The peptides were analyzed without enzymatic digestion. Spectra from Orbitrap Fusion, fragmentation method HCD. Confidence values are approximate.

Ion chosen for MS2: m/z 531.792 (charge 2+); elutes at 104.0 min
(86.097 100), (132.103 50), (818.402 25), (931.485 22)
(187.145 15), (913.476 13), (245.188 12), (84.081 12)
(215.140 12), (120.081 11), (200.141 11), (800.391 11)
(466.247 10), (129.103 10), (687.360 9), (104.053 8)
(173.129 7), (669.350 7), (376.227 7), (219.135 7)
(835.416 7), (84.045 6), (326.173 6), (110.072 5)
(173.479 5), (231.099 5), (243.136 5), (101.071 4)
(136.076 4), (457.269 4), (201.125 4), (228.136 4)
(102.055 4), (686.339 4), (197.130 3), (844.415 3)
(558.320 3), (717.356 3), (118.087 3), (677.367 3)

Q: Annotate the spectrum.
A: 84.045 (imm. E-H2O) | 86.097 (imm. L/I) | 102.055 (imm. E) | 104.053 (imm. M) | 132.103 (y1+) | 187.145 (a2+) | 197.130 (b2-H2O+) | 215.140 (b2+) | 231.099 (internal ET) | 243.136 (internal LE) | 245.188 (y2+) | 376.227 (y3+) | 457.269 (b4+) | 558.320 (b5+) | 669.350 (b6-H2O+) | 687.360 (b6+) | 717.356 (y6-H2O+) | 800.391 (b7-H2O+) | 818.402 (b7+) | 913.476 (b8-H2O+) | 931.485 (b8+)

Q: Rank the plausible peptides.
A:
* TLLETEMLL, probability 99%

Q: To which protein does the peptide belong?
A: Centrosomal protein of 44 kDa (CEP44, Q9C0F1), residues 284 to 292.

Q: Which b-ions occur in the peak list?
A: b2, b4, b5, b6, b7 and b8.

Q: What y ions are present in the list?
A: y1, y2 and y3.

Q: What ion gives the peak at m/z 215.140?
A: Assignment for m/z 215.140: b2+, i.e. the first 2 residues (TL), charge 1+.